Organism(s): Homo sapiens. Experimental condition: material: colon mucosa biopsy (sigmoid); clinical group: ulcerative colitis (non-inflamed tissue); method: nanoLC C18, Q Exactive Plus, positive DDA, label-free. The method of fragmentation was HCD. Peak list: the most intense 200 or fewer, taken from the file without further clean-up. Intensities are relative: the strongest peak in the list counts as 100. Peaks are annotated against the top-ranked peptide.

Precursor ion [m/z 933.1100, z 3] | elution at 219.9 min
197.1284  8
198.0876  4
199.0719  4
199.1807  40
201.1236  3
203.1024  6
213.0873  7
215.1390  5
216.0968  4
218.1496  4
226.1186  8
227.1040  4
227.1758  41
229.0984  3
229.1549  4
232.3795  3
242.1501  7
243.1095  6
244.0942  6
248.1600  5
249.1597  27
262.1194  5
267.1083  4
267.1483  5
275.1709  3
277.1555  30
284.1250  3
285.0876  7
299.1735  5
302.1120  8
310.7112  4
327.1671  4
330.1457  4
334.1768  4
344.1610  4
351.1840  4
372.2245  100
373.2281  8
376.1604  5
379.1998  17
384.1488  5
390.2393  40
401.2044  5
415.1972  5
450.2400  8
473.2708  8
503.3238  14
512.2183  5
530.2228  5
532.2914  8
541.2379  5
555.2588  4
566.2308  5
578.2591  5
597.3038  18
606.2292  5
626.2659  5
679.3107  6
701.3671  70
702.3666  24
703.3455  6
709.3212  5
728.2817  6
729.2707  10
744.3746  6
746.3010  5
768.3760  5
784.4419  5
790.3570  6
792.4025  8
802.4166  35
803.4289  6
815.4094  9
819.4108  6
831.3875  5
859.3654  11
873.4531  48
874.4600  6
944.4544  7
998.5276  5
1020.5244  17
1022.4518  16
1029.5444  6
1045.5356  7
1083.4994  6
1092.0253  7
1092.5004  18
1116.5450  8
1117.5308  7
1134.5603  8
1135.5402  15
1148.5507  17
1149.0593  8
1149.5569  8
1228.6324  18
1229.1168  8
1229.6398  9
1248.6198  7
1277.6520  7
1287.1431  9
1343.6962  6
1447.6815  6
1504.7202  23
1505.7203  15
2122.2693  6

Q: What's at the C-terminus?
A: K = lysine.

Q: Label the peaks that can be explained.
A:
218.1496 y2 +AK
275.1709 y3 +G
372.2245 y4 +P
473.2708 y5 +T
701.3671 y7 +PM
351.1840 y7 2+
802.4166 y8 +T
873.4531 y9 +A
1020.5244 y10 +F
1134.5603 y11 +N
1248.6198 y12 +N
216.0968 b3 +ASG
530.2228 b6 +ANE
746.3010 b8 +SE
859.3654 b9 +I
1022.4518 b10 +Y
1135.5402 b11 +I
201.1236 y2-NH3
1116.5450 y11-H2O
1343.6962 y13-H2O
198.0876 b3-H2O
384.1488 b5-NH3
512.2183 b6-H2O
728.2817 b8-H2O
729.2707 b8-NH3
1117.5308 b11-H2O
831.3875 a9
226.1186 internal PGA
243.1095 internal GAN
327.1671 internal TPGA
376.1604 internal NNF
390.2393 internal IYI
415.1972 internal IWD
555.2588 internal PMTPGA
578.2591 internal YIWD
373.2281 y4 13C
702.3666 y7 13C
874.4600 y9 13C

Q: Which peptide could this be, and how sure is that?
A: ASGANESEIYIWDLNNFATPMTPGAK 99%